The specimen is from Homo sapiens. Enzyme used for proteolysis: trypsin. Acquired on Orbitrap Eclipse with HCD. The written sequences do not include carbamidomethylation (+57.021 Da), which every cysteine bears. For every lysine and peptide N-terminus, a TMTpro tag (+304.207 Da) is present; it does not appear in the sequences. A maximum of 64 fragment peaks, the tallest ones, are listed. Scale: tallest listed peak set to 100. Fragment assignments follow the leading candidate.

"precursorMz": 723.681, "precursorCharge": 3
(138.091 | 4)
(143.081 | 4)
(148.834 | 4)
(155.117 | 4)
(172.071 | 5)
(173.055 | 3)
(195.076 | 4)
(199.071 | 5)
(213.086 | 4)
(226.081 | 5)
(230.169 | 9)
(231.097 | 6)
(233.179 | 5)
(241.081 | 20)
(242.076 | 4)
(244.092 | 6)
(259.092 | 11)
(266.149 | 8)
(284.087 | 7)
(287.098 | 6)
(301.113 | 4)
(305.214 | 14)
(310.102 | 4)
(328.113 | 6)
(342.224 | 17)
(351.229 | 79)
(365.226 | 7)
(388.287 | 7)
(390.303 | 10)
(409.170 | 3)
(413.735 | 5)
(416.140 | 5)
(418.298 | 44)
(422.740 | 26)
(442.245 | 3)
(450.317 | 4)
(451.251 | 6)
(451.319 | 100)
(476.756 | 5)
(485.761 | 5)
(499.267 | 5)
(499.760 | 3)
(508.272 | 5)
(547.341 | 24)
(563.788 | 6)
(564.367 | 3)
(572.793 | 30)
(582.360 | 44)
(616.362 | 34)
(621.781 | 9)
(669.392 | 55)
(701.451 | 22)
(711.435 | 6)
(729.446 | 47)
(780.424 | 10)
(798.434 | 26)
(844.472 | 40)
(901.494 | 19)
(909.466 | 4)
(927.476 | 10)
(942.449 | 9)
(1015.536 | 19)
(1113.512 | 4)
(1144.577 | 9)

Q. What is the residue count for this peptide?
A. Length: 13 residues.

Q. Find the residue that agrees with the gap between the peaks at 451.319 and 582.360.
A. A difference of 131.041 is observed; it matches methionine (M), residue mass 131.040.

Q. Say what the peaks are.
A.
mz,ion
172.071,internal GN
173.055,internal DG
226.081,internal NE-H2O
231.097,internal EE-CO
241.081,internal EE-H2O
244.092,internal NE
259.092,internal EE
287.098,internal DGN
301.113,internal GNE
305.214,tag ion
390.303,a1
416.140,internal DGNE
418.298,b1
451.319,y1
547.341,b2
582.360,y2
616.362,b3-H3PO4
669.392,y3
729.446,b4-H3PO4
780.424,y4-H2O
798.434,y4
844.472,b5-H3PO4
901.494,b6-H3PO4
909.466,y5-H2O
927.476,y5
942.449,b5
1015.536,b7-H3PO4
1113.512,b7
1144.577,b8-H3PO4

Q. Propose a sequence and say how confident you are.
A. LES(+79.97)IDGNEEESMK
Confidence: 99%

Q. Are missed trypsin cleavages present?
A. Zero.

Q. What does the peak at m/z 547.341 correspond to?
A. It is b2 at m/z 547.341: the first 2 residues (LE), charge 1+.

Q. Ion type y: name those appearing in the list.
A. y1, y2, y3, y4 and y5.